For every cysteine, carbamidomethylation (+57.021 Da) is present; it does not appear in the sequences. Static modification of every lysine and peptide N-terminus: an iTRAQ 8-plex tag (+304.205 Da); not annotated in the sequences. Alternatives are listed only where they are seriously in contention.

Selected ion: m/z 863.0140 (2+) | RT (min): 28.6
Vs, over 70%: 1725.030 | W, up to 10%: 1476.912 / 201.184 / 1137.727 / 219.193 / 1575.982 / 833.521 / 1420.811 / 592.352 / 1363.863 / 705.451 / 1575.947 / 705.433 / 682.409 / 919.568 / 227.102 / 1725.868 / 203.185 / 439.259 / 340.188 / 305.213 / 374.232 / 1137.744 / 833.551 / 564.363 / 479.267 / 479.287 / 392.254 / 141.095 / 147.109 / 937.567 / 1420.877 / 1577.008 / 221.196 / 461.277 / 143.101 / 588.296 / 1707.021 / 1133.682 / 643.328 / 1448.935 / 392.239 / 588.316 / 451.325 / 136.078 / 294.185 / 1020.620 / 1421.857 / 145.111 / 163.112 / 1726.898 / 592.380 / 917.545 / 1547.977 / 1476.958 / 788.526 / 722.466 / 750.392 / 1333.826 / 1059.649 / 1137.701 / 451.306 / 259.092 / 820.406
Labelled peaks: {"y5": 588.316, "y6": 1020.620, "y7": 1133.682, "y9": 1333.826, "b1": 392.239, "b2": 479.267, "b3": 592.352, "b4": 705.451, "b5": 1137.744, "b7": 1363.863, "b8": 1476.912, "b9": 1575.982, "a3": 564.363, "p": 1725.030, "tag ion": 305.213}
Proposed sequence: SSILKPEIVM (high, 99%)
Precursor mass error: -13.5 ppm
Share of listed intensity explained: 51%
Bond coverage: 8 of 9
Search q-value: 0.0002
Protein match: mannose-1-phosphate guanylyltransferase (Ahy_A07g032032, A0A444YCY5)
Protein positions: 352-361
Organism: Arachis hypogaea
Neutral mass: 1724.013 Da
Stretches of unproven order: P6-E7

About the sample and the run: Organism: Arachis hypogaea. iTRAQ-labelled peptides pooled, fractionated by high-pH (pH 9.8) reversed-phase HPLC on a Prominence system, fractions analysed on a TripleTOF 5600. Sample details: run type: fraction series; material: shell; extract: high-pH reversed-phase peptide fraction; itraq channels: mixed treatment conditions. Enzymatic digestion was performed using trypsin. These spectra were measured on TripleTOF 5600.